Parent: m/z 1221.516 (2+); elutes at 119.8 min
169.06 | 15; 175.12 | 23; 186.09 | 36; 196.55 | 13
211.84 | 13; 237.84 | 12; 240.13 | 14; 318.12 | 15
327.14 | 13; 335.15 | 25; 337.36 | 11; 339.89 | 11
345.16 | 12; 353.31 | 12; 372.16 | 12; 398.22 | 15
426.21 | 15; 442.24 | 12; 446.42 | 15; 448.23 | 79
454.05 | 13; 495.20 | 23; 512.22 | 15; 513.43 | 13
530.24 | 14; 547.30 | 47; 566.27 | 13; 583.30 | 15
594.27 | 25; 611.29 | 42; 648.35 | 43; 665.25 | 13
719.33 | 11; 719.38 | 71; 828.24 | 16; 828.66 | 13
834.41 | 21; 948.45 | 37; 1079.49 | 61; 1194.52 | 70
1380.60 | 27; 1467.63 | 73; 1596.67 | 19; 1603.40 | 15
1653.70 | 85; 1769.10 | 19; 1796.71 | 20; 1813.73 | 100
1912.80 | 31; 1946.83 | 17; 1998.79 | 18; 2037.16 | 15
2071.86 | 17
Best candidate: GQWGTVC[Carbamidomethyl]GESWDMNDATVLC[Carbamidomethyl]R, probability 0.99
Mods: carbamidomethylation on C7 and carbamidomethylation on C20
Monoisotopic mass: 2441.0199 Da
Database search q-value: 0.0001
Source protein: Soluble scavenger receptor cysteine-rich domain-containing protein SSC5D (LOC115573554, A0A671VY82)
Position in protein: 657-677
Protein's organism: Sparus aurata
Stretches of unproven order: G1-Q2, G4-T5
Annotated peaks:
* 175.12 = y1+
* 335.15 = y2+
* 448.23 = y3+
* 547.30 = y4+
* 648.35 = y5+
* 719.38 = y6+
* 834.41 = y7+
* 948.45 = y8+
* 1079.49 = y9+
* 1194.52 = y10+
* 1380.60 = y11+
* 1467.63 = y12+
* 1596.67 = y13+
* 1653.70 = y14+
* 1813.73 = y15+
* 1912.80 = y16+
* 186.09 = b2+
* 372.16 = b3+
* 530.24 = b5+
* 318.12 = y2-NH3+
* 1796.71 = y15-NH3+
* 169.06 = b2-NH3+
* 512.22 = b5-H2O+
* 611.29 = b6-H2O+
* 327.14 = internal WGT-H2O
* 345.16 = internal WGT

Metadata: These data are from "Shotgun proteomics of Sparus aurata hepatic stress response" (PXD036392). In terms of species, the sample is from Sparus aurata. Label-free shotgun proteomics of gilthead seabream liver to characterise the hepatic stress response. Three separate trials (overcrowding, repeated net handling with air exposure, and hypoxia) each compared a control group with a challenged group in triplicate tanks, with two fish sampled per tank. Sample details: material: liver; trial: net handling; time: 45 days. The peptides result from digestion with trypsin. Source instrument: Q Exactive.